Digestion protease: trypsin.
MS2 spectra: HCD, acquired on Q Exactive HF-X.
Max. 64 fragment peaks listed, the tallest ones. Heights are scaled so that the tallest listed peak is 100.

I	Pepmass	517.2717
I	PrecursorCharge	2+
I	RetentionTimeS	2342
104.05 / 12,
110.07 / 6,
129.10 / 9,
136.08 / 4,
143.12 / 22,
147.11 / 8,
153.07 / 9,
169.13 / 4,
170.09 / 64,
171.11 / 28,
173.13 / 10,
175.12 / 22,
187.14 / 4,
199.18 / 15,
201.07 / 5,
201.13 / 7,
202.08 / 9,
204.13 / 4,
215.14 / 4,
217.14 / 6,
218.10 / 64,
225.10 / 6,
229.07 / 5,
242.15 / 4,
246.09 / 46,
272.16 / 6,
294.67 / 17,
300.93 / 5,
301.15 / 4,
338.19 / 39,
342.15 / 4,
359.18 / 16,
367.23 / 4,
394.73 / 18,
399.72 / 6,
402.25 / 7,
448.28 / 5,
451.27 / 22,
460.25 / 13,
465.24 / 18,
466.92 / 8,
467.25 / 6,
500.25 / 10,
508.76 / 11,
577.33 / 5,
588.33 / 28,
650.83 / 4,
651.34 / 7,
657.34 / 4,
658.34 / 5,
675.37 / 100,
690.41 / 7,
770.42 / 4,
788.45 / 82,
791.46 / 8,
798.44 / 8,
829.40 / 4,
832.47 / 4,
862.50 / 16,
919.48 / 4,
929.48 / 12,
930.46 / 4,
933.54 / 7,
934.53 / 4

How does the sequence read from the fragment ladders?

Charge 2+ and m/z 517.2717 put the neutral mass of the precursor at 1032.529 Da.

Reading from the C-terminal end, the y series starts at water plus a proton (19.018):
y1 175.12: +156.10 = R
y2 338.19: +163.07 = Y
y3 451.27: +113.08 = L/I
y4 588.33: +137.06 = H
y5 675.37: +87.04 = S
y6 788.45: +113.08 = L/I
Gap from the last y ion to MH+: 245.09 = a gap that may be M + N (this step gives no order)

Here is the b series, read from the N-terminus and starting from a proton (1.007):
b2 246.09: +245.08 = a gap that may be M + N (this step gives no order)
b3 359.18: +113.09 = L/I

What the steps support is {245.08}LSHLYR; they leave the rest open. Read L as L or I.

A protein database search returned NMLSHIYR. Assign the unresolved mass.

- NM: calculated 245.083, observed 245.08
Calculated mass 1032.517 Da; observed 1032.529 Da.

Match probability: 99%
Fragment matches:
| m/z | ion |
|---|---|
| 104.05 | imm. M |
| 110.07 | imm. H |
| 136.08 | imm. Y |
| 173.13 | int. LS-CO |
| 175.12 | y1 |
| 201.13 | int. LS |
| 218.10 | a2 |
| 225.10 | int. SH |
| 229.07 | b2-NH3 |
| 246.09 | b2 |
| 294.67 | y4(2+) |
| 338.19 | y2 |
| 359.18 | b3 |
| 394.73 | y6(2+) |
| 451.27 | y3 |
| 460.25 | y7(2+) |
| 508.76 | precursor-NH3(2+) |
| 588.33 | y4 |
| 658.34 | y5-NH3 |
| 675.37 | y5 |
| 788.45 | y6 |
Likely also present: VAATLETTVK, 2+, precursor 516.81. Ions: y1 147.11, b2 171.11, y4 448.28, y5 577.33, y6 690.41, y7 791.46, y8 862.50, y9 933.54